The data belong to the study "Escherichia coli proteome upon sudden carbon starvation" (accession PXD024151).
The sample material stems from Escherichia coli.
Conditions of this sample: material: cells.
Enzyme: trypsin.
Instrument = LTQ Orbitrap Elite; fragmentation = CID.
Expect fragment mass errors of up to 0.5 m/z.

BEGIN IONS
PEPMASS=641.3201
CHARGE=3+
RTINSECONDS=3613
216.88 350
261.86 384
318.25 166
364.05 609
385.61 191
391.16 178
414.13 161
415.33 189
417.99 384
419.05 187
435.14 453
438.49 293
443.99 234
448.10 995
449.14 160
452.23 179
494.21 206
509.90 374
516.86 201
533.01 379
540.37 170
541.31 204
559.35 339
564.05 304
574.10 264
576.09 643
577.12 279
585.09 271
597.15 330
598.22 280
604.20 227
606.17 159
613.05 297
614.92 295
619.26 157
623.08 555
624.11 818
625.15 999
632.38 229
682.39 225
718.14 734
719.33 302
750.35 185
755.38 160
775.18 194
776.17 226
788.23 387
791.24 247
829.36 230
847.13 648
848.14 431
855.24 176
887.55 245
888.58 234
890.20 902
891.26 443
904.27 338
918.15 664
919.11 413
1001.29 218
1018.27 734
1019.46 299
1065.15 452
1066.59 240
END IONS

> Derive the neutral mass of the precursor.
By the relation M = (m/z − 1.00728) × 3, M is 1920.938 Da.

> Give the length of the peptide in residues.
Length: 16 residues.

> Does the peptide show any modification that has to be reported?
Modifications to report: none.

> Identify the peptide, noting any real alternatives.
QKQTGVYVQDQAQWDK
Confidence in the match: secure

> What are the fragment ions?
m/z 261.86: y2
m/z 448.10: y3
m/z 449.14: y3 M+1
m/z 509.90: y8++
m/z 516.86: b9++
m/z 559.35: y9++
m/z 574.10: b10++
m/z 576.09: y4
m/z 577.12: y4 M+1
m/z 625.15: b6-NH3
m/z 775.18: y6
m/z 788.23: b7-NH3
m/z 890.20: y7
m/z 891.26: y7 M+1
m/z 904.27: b8
m/z 1001.29: y8-NH3
m/z 1018.27: y8
m/z 1019.46: y8 M+1